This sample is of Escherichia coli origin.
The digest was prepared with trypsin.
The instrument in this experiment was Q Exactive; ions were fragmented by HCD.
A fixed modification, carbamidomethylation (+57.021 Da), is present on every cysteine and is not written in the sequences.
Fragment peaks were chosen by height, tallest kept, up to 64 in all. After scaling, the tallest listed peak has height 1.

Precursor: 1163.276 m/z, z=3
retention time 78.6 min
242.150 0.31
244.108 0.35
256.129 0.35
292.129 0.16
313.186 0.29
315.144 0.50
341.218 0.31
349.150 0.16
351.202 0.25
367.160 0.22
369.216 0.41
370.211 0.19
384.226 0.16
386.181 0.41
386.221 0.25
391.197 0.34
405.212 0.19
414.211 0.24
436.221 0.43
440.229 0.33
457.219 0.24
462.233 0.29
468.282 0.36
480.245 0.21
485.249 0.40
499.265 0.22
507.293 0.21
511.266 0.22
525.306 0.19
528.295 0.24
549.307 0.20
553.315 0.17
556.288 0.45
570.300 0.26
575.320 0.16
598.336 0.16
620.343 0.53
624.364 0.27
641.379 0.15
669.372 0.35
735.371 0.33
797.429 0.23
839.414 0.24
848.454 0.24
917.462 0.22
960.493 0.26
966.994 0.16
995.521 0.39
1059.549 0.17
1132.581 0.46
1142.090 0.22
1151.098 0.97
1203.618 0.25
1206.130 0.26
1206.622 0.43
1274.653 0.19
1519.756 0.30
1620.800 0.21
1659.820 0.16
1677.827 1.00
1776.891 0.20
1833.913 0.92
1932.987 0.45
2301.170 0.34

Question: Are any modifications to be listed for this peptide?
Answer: None.

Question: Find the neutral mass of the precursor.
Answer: 3486.806 Da, obtained as 3 × (m/z − 1.00728).

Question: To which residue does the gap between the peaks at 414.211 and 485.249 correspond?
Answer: The gap comes to 71.038. The residue that fits is alanine (A), residue mass 71.037.

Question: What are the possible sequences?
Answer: AVGWAALQYVQPGTIVGVGTGSTAAHFIDALGTMK (near certain, 99%)

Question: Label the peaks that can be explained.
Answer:
- int. LQ, 242.150
- int. GW, 244.108
- int. PGT, 256.129
- int. QY, 292.129
- int. ALQ, 313.186
- int. GWA, 315.144
- int. AALQ, 384.226
- int. GWAA, 386.181
- a4, 386.221
- int. QYV, 391.197
- int. LQY, 405.212
- b4, 414.211
- y4, 436.221
- int. PGTIV, 468.282
- b5, 485.249
- int. PGTIVG, 525.306
- a6, 528.295
- y5, 549.307
- b6, 556.288
- y6, 620.343
- a7, 641.379
- b7, 669.372
- y7, 735.371
- b8, 797.429
- y17++, 839.414
- y8, 848.454
- y19++, 917.462
- b9, 960.493
- y20++, 966.994
- y9, 995.521
- y10, 1132.581
- y24-H2O++, 1142.090
- y24++, 1151.098
- y11, 1203.618
- y25-H2O++, 1206.130
- y25-NH3++, 1206.622
- y12, 1274.653
- y15, 1519.756
- y16, 1620.800
- y17-H2O, 1659.820
- y17, 1677.827
- y18, 1776.891
- y19, 1833.913
- y20, 1932.987
- y24, 2301.170